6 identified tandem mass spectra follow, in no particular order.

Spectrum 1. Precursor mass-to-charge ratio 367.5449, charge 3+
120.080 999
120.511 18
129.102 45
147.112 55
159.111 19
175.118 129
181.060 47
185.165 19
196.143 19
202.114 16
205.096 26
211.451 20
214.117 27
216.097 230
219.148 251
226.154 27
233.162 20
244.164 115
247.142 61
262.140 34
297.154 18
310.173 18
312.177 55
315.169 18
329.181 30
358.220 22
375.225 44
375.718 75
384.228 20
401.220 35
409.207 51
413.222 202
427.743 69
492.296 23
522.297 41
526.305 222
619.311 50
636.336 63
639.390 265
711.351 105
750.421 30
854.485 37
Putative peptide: FVSQLLTHR (high, 99%)
Mods: none; Backbone bonds with an ion: 7 of 8; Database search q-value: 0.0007; Species: Caenorhabditis elegans
Fragment matches: immonium F = 120.080, y1 = 175.118, internal SQ = 216.097, a2 = 219.148, b2 = 247.142, y2 = 312.177, internal SQL = 329.181, y6-H2O^2+ = 375.225, y6-NH3^2+ = 375.718, y6^2+ = 384.228, y3 = 413.222, y7^2+ = 427.743, y4 = 526.305, y5 = 639.390, y6-NH3 = 750.421, y7 = 854.485

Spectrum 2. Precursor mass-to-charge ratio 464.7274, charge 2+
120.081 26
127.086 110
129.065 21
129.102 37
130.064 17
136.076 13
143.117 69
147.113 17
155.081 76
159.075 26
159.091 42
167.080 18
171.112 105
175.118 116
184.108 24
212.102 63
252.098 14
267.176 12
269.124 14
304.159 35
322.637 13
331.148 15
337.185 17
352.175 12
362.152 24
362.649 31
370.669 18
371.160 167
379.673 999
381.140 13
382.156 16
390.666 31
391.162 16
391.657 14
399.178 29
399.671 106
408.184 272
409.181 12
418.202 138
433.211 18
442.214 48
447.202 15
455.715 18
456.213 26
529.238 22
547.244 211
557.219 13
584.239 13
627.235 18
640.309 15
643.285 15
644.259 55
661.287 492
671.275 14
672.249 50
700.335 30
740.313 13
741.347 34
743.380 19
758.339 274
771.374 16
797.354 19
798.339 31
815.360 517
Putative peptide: LGPNENER (high, 99%)
Mods: none; Backbone bonds with an ion: 7 of 7; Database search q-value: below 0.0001
Fragment matches: internal GP-CO = 127.086, a2 = 143.117, internal GP = 155.081, b2 = 171.112, y1 = 175.118, internal PN-CO = 184.108, internal PN = 212.102, internal GPN = 269.124, y2 = 304.159, y5-NH3^2+ = 322.637, y5^2+ = 331.148, y6-H2O^2+ = 370.669, y6-NH3^2+ = 371.160, y6^2+ = 379.673, y7-H2O^2+ = 399.178, y7-NH3^2+ = 399.671, y7^2+ = 408.184, y3 = 418.202, prec-H2O^2+ = 455.715, prec-NH3^2+ = 456.213, y4-H2O = 529.238, y4 = 547.244, y5-NH3 = 644.259, y5 = 661.287, y6 = 758.339, y7-H2O = 797.354, y7-NH3 = 798.339, y7 = 815.360

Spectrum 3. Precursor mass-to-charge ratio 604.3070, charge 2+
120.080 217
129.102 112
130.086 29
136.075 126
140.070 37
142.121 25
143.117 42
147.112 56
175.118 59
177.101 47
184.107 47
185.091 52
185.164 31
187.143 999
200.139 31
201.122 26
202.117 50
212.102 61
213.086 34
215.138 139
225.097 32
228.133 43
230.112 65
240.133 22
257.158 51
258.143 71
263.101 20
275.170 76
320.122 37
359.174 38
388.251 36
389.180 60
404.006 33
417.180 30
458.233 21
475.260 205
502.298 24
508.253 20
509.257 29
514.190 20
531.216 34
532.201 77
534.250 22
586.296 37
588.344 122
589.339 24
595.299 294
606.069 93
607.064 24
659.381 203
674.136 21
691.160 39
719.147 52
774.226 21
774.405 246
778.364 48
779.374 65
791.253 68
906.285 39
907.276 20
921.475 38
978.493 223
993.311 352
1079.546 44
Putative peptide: QTGFDAISNVR (high, 99%)
Mods: none; Backbone bonds with an ion: 8 of 10; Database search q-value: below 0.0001; Species: Caenorhabditis elegans
Fragment matches: immonium F = 120.080, y1 = 175.118, a2 = 202.117, b2-H2O = 212.102, b2-NH3 = 213.086, b2 = 230.112, y2-NH3 = 257.158, internal GFD = 320.122, y4-NH3 = 458.233, y4 = 475.260, b5-H2O = 531.216, b5-NH3 = 532.201, y5 = 588.344, prec-H2O^2+ = 595.299, y6 = 659.381, y7 = 774.405, y8 = 921.475, y9 = 978.493, y10 = 1079.546

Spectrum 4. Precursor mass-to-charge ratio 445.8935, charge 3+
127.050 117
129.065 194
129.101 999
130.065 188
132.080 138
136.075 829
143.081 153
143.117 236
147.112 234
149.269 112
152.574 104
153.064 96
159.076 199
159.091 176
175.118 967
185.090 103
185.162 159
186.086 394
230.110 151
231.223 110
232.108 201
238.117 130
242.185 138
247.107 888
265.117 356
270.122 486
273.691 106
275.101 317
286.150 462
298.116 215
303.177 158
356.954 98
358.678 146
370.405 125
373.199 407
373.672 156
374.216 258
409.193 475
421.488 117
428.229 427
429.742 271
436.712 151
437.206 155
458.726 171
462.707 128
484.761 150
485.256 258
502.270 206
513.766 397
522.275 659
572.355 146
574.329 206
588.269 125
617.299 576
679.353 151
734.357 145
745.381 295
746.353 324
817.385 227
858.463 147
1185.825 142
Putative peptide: EYGQLKDQAQR (high, 99%)
Mods: none; Backbone bonds with an ion: 8 of 10; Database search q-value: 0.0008; Species: Caenorhabditis elegans
Fragment matches: immonium Y = 136.075, y1 = 175.118, internal GQ = 186.086, internal LK = 242.185, a2 = 265.117, b2-H2O = 275.101, y2-NH3 = 286.150, y2 = 303.177, y6^2+ = 373.199, y3 = 374.216, b7-NH3^2+ = 409.193, y7^2+ = 429.742, y8-H2O^2+ = 484.761, y4-NH3 = 485.256, y4 = 502.270, y9-NH3^2+ = 513.766, y9^2+ = 522.275, y5 = 617.299, y6 = 745.381, b7-NH3 = 817.385, y7 = 858.463

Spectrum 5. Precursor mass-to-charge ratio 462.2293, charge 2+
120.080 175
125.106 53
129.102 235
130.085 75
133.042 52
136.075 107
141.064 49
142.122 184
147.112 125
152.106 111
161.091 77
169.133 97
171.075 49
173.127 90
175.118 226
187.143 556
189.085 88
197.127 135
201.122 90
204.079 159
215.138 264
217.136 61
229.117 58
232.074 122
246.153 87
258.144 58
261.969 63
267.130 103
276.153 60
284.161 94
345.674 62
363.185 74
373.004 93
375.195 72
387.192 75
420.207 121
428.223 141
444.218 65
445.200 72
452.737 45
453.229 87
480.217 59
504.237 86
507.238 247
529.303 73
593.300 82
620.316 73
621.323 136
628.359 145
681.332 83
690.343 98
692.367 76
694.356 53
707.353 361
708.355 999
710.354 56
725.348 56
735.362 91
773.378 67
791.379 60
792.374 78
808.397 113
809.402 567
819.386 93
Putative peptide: C(cam)AVIM(ox)GTR (fairly high, 90%)
Mods: carbamidomethylation on C1 and oxidation on M5; Backbone bonds with an ion: 4 of 7; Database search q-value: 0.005; Species: Caenorhabditis elegans
Fragment matches: a1 = 133.042, y1 = 175.118, a2 = 204.079, b2 = 232.074, b4 = 444.218, y4 = 480.217, y5-CH4SO = 529.303, y5 = 593.300, y6 = 692.367

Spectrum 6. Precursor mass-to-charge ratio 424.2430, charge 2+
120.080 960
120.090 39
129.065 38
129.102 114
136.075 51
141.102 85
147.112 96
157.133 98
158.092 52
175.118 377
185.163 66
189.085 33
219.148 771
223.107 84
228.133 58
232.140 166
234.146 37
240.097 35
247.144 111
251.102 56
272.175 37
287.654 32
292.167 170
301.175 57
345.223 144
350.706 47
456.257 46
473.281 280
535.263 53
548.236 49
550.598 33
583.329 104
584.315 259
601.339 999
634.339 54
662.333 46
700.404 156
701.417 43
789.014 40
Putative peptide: FVQQLGR (high, 99%)
Mods: none; Backbone bonds with an ion: 6 of 6; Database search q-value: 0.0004; Species: Caenorhabditis elegans
Fragment matches: immonium F = 120.080, y1-NH3 = 158.092, y1 = 175.118, a2 = 219.148, internal VQ = 228.133, y2 = 232.140, b2 = 247.144, y5^2+ = 301.175, y3 = 345.223, y6^2+ = 350.706, y4-NH3 = 456.257, y4 = 473.281, y5-NH3 = 584.315, y5 = 601.339, y6 = 700.404

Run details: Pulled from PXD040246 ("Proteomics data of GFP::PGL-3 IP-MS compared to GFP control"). Source species: Caenorhabditis elegans. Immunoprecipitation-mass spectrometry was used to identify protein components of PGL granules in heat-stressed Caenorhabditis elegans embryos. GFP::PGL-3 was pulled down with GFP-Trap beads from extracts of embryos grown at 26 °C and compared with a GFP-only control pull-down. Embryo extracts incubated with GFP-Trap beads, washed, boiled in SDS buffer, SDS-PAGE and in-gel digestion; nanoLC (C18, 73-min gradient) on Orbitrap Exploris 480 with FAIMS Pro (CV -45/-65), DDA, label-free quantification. Recorded for this sample: material: embryos; treatment: heat stress (26 °C); extract: GFP-Trap immunoprecipitation. Enzyme used for proteolysis: trypsin. The spectra come from Orbitrap Exploris 480, and fragmentation was by HCD.